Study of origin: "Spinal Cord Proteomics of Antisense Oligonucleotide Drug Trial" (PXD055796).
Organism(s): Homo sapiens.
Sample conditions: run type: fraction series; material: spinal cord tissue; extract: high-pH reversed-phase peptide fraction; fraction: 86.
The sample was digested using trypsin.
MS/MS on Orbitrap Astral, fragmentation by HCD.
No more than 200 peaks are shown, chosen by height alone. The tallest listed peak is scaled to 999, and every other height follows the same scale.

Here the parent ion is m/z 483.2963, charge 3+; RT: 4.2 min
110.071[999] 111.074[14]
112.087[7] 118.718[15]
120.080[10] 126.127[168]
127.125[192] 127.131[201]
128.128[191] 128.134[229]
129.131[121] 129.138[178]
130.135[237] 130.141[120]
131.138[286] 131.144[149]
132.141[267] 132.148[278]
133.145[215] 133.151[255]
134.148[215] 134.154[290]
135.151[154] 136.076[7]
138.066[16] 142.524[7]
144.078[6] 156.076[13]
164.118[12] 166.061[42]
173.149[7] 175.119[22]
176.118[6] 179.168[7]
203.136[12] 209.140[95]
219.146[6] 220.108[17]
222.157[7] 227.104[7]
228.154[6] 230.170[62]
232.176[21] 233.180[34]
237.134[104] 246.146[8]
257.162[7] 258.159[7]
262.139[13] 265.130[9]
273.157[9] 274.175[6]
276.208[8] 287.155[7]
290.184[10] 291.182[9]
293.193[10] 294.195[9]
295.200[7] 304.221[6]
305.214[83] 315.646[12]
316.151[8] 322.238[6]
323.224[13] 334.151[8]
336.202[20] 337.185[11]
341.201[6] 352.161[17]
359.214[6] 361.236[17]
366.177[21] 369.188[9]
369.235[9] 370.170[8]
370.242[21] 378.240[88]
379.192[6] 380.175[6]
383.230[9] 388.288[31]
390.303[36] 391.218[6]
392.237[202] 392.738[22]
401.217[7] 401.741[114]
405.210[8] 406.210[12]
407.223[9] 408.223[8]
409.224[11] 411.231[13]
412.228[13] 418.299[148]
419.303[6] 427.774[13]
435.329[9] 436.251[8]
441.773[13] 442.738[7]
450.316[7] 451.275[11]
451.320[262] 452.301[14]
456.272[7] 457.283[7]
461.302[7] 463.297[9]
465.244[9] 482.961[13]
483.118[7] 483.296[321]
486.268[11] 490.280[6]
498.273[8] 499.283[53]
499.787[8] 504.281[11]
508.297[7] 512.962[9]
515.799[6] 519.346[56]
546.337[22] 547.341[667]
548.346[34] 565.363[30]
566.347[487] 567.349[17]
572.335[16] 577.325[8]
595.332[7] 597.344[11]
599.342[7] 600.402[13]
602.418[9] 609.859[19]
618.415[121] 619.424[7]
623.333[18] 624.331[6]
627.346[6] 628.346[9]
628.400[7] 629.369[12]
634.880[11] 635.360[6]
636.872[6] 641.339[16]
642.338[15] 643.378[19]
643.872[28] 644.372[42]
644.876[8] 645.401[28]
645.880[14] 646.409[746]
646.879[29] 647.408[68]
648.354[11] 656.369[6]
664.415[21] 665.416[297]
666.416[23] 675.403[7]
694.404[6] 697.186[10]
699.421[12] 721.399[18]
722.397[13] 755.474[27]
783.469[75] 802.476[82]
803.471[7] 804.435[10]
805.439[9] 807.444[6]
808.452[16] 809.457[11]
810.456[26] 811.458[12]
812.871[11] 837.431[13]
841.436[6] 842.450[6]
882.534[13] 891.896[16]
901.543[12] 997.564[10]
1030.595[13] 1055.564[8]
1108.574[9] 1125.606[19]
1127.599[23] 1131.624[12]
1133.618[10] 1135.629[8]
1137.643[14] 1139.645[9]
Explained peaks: immonium H = 110.071, immonium H iso1 = 111.074, reporter = 126.127, reporter = 127.125, reporter = 127.131, reporter = 128.128, reporter = 128.134, reporter = 129.131, reporter = 129.138, reporter = 130.135, reporter = 130.141, reporter = 131.138, reporter = 131.144, reporter = 132.141, reporter = 132.148, reporter = 133.145, reporter = 133.151, reporter = 134.148, reporter = 134.154, reporter = 135.151, internal VH-CO = 209.140, internal VH = 237.134, cleaved tag = 305.214, internal VHV = 336.202, internal HVD = 352.161, internal EVH = 366.177, b4-H2O++ = 383.230, a1 = 390.303, b4++ = 392.237, b4++ iso1 = 392.738, y4++ = 401.741, b1 = 418.299, b1 iso1 = 419.303, b5++ = 441.773, y5++ = 451.275, y1 = 451.320, internal EVHV = 465.244, precursor+++ = 483.296, b6-H2O++ = 490.280, b6++ = 499.283, b6++ iso1 = 499.787, y6++ = 515.799, a2 = 519.346, b2 = 547.341, b2 iso1 = 548.346, y2 = 566.347, y2 iso1 = 567.349, a3 = 618.415, b3-H2O = 628.400, b3 = 646.409, y3-H2O = 647.408, y3 = 665.416, y3 iso1 = 666.416, a4 = 755.474, b4 = 783.469, y4 = 802.476, b5 = 882.534, y5 = 901.543, b6 = 997.564, y6 = 1030.595
Match: (tmtpro)-LEVHVDK(tmtpro) (99%)
Precursor error: -1.4 ppm | Intensity explained: 84% | Specificity: one end was not made by the enzyme